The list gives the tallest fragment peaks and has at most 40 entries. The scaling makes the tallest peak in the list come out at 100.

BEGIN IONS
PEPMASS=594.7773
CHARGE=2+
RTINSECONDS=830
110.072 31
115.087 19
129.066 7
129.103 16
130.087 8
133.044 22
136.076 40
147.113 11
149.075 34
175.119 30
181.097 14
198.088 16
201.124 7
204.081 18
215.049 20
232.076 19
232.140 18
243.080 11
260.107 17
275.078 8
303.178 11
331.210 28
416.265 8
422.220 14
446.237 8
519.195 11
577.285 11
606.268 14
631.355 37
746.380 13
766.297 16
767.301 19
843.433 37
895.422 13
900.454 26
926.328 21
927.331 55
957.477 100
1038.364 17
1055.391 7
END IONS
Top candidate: AC[+57.0215]GGPDSQIQR [secure]
Precursor mass error: +4.0 ppm | Share of listed intensity explained: 40% | Protein: Hemicentin-1 (HMCN1, Q96RW7) | Location: 4795-4805 | Organism: Homo sapiens | Measured neutral mass: 1187.540 Da | Order not shown by the fragments: A1-C2, S7-Q8
Explained peaks:
175.119 y1+
303.178 y2+
416.265 y3+
631.355 y5+
746.380 y6+
843.433 y7+
422.220 y7++
900.454 y8+
957.477 y9+
232.076 b2+
204.081 a2+
133.044 imm. C(cam)

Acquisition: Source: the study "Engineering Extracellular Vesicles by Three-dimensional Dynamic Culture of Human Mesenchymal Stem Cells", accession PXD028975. Sample source (organism): Homo sapiens. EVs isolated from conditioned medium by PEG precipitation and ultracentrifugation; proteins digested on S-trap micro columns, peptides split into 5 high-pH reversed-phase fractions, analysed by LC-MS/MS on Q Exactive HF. The sample: strain: primary bone marrow mesenchymal stem cells; material: extracellular vesicles from conditioned medium; treatment: 3D dynamic aggregate culture; medium: alpha-MEM with 10% EV-depleted fetal bovine serum; extract: PEG precipitation, S-trap digest, high pH reversed-phase fractionation. Proteins were proteolysed with trypsin. The measurements were made on Q Exactive HF.